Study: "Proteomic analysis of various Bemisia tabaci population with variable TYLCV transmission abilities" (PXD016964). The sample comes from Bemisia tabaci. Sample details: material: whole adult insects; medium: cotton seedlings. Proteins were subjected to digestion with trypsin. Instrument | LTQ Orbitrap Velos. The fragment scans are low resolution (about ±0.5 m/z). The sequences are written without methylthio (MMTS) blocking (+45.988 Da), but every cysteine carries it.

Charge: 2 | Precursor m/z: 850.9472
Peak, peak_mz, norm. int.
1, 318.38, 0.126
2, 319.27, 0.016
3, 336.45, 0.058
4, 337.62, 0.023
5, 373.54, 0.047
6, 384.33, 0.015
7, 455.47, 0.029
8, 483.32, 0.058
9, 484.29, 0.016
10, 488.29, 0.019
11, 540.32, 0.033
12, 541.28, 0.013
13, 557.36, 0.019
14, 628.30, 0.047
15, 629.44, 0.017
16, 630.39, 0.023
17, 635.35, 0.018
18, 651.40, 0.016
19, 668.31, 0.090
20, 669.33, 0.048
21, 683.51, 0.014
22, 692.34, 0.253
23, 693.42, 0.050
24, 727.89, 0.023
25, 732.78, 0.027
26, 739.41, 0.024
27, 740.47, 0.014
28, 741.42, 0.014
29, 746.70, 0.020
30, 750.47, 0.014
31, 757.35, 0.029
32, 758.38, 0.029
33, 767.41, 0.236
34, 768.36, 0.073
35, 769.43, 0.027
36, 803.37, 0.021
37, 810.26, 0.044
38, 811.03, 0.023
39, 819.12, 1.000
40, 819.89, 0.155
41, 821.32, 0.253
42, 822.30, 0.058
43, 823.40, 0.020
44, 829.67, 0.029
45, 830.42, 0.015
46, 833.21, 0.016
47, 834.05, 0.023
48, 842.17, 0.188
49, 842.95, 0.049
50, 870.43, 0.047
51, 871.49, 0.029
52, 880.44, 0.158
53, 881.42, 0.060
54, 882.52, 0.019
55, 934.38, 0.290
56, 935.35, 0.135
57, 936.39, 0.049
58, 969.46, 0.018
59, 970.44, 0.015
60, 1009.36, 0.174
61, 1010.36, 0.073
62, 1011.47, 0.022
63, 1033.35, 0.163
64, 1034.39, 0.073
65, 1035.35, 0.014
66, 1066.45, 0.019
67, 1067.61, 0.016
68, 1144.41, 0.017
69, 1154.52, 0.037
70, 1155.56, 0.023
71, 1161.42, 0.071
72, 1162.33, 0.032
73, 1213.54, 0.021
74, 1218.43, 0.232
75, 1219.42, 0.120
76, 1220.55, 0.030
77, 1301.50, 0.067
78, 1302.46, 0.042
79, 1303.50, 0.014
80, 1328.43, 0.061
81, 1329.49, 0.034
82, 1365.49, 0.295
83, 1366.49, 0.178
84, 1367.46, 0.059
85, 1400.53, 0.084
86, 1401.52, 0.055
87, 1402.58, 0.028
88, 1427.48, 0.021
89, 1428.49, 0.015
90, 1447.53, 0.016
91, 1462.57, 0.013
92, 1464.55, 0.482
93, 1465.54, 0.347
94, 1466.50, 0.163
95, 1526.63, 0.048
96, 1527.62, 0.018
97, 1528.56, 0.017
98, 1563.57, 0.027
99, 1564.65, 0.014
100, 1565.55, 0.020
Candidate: HVVFGQVIEGM[+15.9949]DVVR
Assignment confidence: very high
Close rivals: n/a
Modifications: oxidation on M11 | Theoretical neutral mass: 1699.8716 Da | Mass error: +4.9 ppm | Measured neutral mass: 1699.880 Da
Annotation: {"b4": 483.32, "b4 isotope": 484.29, "b5": 540.32, "b5 isotope": 541.28, "b6": 668.31, "b6 isotope": 669.33, "y6": 692.34, "y6 isotope": 693.42, "y13++": 732.78, "b7": 767.41, "b7 isotope": 768.36, "y7-H2O": 803.37, "y7": 821.32, "y7 isotope": 822.30, "b8": 880.44, "b8 isotope": 881.42, "y8": 934.38, "y8 isotope": 935.35, "b9": 1009.36, "b9 isotope": 1010.36, "y9": 1033.35, "y9 isotope": 1034.39, "y10": 1161.42, "y10 isotope": 1162.33, "b11": 1213.54, "y11": 1218.43, "y11 isotope": 1219.42, "b12": 1328.43, "b12 isotope": 1329.49, "y12": 1365.49, "y12 isotope": 1366.49, "b13": 1427.48, "b13 isotope": 1428.49, "y13": 1464.55, "y13 isotope": 1465.54, "b14": 1526.63, "b14 isotope": 1527.62, "y14": 1563.57, "y14 isotope": 1564.65}